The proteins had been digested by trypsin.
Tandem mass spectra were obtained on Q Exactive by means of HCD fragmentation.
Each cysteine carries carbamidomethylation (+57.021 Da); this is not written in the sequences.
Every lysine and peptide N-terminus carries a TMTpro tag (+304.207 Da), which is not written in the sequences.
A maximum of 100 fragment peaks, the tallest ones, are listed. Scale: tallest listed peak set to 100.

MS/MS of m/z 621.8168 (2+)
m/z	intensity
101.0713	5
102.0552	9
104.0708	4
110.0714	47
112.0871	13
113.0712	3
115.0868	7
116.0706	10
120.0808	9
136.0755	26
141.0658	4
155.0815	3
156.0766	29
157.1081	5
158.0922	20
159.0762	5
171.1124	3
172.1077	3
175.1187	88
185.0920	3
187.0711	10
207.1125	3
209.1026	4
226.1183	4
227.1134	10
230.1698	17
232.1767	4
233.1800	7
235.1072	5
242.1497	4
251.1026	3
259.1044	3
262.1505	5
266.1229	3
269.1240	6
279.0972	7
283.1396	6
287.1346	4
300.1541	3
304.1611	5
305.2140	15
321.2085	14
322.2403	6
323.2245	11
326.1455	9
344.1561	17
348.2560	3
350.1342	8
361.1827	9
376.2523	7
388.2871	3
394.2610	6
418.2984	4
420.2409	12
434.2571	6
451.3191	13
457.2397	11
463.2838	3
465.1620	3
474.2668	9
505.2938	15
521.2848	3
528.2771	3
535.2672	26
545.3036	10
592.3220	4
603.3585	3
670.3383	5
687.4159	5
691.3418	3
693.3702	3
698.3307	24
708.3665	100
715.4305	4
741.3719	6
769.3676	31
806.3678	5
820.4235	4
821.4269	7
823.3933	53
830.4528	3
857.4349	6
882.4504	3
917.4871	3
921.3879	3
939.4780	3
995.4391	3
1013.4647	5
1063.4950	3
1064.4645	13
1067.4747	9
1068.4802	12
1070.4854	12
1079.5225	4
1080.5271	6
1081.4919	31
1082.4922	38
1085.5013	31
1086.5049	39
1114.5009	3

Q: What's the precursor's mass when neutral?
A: 1241.619 Da, which is the difference m/z − 1.00728 multiplied by 2.

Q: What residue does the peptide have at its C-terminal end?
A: R, that is, arginine.

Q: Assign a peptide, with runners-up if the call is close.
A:
  DDYALGER, 0.99

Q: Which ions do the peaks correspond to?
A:
y6: 708.3665
y1: 175.1187
y7: 823.3933
b4: 769.3676
Y immonium: 136.0755
b2: 535.2672
b3: 698.3307
y1-NH3: 158.0922
y3-NH3: 344.1561
intact tag: 305.2140
R-NH3 immonium: 112.0871
b1: 420.2409
y4-NH3: 457.2397
internal GE: 187.0711
y5: 545.3036
E immonium: 102.0552
y3: 361.1827
y4: 474.2668
internal DYA: 350.1342
internal DY: 279.0972
a4: 741.3719
internal YA: 235.1072
y7-NH3: 806.3678
y2: 304.1611
internal GE-CO: 159.0762
y1-H2O: 157.1081
a3: 670.3383
internal ALG: 242.1497
y2-NH3: 287.1346
y5-NH3: 528.2771
y6-NH3: 691.3418
b5: 882.4504
internal DY-CO: 251.1026
b6: 939.4780
internal LG: 171.1124
internal LGE: 300.1541
internal YA-CO: 207.1125

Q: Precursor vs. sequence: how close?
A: By calculation the m/z is 621.8179, which means an error of -1.8 ppm.